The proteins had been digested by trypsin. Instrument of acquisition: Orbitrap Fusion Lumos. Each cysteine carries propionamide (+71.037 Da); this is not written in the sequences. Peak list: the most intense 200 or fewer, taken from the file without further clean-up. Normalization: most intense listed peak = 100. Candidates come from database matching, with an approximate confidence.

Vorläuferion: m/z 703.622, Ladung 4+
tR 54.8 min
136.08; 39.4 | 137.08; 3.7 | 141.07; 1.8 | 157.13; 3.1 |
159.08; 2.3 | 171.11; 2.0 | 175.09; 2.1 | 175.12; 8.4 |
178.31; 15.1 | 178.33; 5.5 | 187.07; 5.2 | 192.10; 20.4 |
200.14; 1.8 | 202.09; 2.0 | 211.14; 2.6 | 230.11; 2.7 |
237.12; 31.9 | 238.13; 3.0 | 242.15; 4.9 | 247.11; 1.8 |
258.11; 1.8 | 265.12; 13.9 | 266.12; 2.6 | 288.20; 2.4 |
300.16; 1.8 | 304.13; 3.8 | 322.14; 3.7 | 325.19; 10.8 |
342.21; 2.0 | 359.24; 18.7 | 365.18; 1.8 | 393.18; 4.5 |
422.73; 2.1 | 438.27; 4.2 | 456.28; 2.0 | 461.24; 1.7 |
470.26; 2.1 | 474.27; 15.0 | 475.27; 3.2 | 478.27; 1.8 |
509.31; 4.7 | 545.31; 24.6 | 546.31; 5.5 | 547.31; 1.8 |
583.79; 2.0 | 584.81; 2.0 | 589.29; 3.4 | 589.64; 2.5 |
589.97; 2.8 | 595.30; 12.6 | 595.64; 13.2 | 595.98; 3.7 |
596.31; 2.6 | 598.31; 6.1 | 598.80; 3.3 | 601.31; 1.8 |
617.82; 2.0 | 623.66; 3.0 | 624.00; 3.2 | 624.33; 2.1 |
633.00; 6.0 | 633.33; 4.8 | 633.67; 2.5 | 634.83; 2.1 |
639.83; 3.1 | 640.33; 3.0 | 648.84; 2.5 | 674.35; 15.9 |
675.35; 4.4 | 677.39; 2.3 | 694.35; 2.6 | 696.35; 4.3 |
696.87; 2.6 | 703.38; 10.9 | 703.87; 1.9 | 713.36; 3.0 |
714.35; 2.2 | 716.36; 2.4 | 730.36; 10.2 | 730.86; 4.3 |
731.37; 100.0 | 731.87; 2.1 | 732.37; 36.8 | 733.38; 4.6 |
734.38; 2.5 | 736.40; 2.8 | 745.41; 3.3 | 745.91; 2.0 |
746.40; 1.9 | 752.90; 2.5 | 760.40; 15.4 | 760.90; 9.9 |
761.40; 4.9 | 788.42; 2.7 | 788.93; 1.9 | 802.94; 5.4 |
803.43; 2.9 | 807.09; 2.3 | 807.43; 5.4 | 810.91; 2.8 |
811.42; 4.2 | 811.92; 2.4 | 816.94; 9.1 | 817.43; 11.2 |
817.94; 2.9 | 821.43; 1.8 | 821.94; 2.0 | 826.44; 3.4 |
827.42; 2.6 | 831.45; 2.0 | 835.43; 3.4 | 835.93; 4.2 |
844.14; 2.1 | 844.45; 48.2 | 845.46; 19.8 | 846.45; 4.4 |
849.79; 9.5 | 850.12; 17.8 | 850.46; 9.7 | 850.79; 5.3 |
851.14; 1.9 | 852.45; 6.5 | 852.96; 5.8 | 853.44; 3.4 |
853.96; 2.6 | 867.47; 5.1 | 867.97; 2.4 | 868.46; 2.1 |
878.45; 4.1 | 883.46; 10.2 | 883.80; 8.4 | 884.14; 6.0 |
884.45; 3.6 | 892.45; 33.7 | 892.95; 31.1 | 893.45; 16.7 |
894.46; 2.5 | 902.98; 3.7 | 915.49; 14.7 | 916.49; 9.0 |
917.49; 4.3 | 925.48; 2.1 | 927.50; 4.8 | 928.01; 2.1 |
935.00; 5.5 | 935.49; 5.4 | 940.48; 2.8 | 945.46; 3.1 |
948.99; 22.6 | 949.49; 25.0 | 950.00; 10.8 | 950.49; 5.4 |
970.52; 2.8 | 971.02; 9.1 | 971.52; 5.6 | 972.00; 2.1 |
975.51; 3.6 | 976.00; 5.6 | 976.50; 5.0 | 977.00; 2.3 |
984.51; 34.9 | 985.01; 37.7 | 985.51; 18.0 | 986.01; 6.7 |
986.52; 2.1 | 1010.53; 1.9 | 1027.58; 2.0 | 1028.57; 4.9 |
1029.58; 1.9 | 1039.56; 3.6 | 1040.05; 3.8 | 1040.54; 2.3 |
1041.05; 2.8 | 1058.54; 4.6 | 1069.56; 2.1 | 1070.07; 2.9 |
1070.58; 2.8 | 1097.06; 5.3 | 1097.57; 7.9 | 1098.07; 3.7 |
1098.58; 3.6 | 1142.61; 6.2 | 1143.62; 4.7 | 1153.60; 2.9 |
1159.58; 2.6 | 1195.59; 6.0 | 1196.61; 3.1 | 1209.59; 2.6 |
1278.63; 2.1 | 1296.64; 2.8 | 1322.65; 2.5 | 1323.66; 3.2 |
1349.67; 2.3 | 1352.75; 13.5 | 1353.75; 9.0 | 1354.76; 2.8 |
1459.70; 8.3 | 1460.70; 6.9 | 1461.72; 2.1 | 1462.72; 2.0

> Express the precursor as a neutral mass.
First m/z − 1.00728, then × 4: 2810.459 Da.

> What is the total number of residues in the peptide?
The peptide is 27 residues long.

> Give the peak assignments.
m/z 136.08: imm Y
m/z 137.08: imm Y M+1
m/z 141.07: TG-H2O internal
m/z 159.08: TG internal
m/z 171.11: IG internal
m/z 175.12: y1+
m/z 187.07: GE internal
m/z 211.14: PL internal
m/z 230.11: TGA internal
m/z 237.12: a2+
m/z 238.13: a2+ M+1
m/z 242.15: GAL internal
m/z 247.11: b2-H2O+
m/z 258.11: GEA internal
m/z 265.12: b2+
m/z 266.12: b2+ M+1
m/z 288.20: y2+
m/z 300.16: IGE internal
m/z 304.13: b3-H2O+
m/z 322.14: b3+
m/z 325.19: PLN internal
m/z 359.24: y3+
m/z 365.18: a4+
m/z 393.18: b4+
m/z 422.73: y8++
m/z 438.27: PLNL internal
m/z 474.27: y4+
m/z 475.27: y4+ M+1
m/z 509.31: PLNLA internal
m/z 545.31: y5+
m/z 546.31: y5+ M+1
m/z 547.31: y5+ M+2
m/z 595.30: b17+++
m/z 595.64: b17+++ M+1
m/z 595.98: b17+++ M+2
m/z 596.31: b17+++ M+3
m/z 633.00: b18+++
m/z 633.33: b18+++ M+1
m/z 633.67: b18+++ M+2
m/z 674.35: y6+
m/z 675.35: y6+ M+1
m/z 713.36: y7-H2O+
m/z 714.35: y7-NH3+
m/z 716.36: b7-H2O+
m/z 730.36: b14++
m/z 730.86: b14++ M+1
m/z 731.37: y7+
m/z 732.37: y7+ M+1
m/z 733.38: y7+ M+2
m/z 734.38: y7+ M+3
m/z 736.40: y14-H2O++
m/z 745.41: y14++
m/z 807.09: y23+++
m/z 807.43: y23+++ M+1
m/z 826.44: y8-H2O+
m/z 827.42: y8-NH3+
m/z 835.43: b16++
m/z 835.93: b16++ M+1
m/z 844.45: y8+
m/z 845.46: y8+ M+1
m/z 846.45: y8+ M+2
m/z 849.79: y25+++
m/z 850.12: y25+++ M+1
m/z 850.46: y25+++ M+2
m/z 850.79: y25+++ M+3
m/z 883.46: y26+++
m/z 883.80: y26+++ M+1
m/z 884.14: y26+++ M+2
m/z 892.45: b17++
m/z 892.95: b17++ M+1
m/z 893.45: b17++ M+2
m/z 915.49: y9+
m/z 916.49: y9+ M+1
m/z 917.49: y9+ M+2
m/z 927.50: y18++
m/z 928.01: y18++ M+1
m/z 940.48: b18-NH3++
m/z 948.99: b18++
m/z 949.49: b18++ M+1
m/z 950.00: b18++ M+2
m/z 950.49: b18++ M+3
m/z 971.02: y19++
m/z 971.52: y19++ M+1
m/z 975.51: b19-H2O++
m/z 976.00: b19-NH3++
m/z 976.50: b19-NH3++ M+1
m/z 977.00: b19-NH3++ M+2
m/z 984.51: b19++
m/z 985.01: b19++ M+1
m/z 985.51: b19++ M+2
m/z 986.01: b19++ M+3
m/z 1028.57: y10+
m/z 1039.56: y20++
m/z 1069.56: b21++
m/z 1070.07: b21++ M+1
m/z 1070.58: b21++ M+2
m/z 1097.06: y21++
m/z 1097.57: y21++ M+1
m/z 1098.07: y21++ M+2
m/z 1142.61: y11+
m/z 1143.62: y11+ M+1
m/z 1153.60: y22++
m/z 1322.65: b13+
m/z 1323.66: b13+ M+1
m/z 1352.75: y13+
m/z 1353.75: y13+ M+1
m/z 1354.76: y13+ M+2
m/z 1459.70: b14+
m/z 1460.70: b14+ M+1

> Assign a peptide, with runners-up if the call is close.
YTGALLDHSGGHIHPLNLAIGEADAIR
P(correct): 99%

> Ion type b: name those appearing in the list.
b2, b3, b4, b13, b14, b16, b17, b18, b19 and b21.

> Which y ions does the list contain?
y1, y2, y3, y4, y5, y6, y7, y8, y9, y10, y11, y13, y14, y18, y19, y20, y21, y22, y23, y25 and y26.

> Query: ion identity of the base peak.
The ion y7+ accounts for m/z 731.37: the last 7 residues (GEADAIR), charge 1+.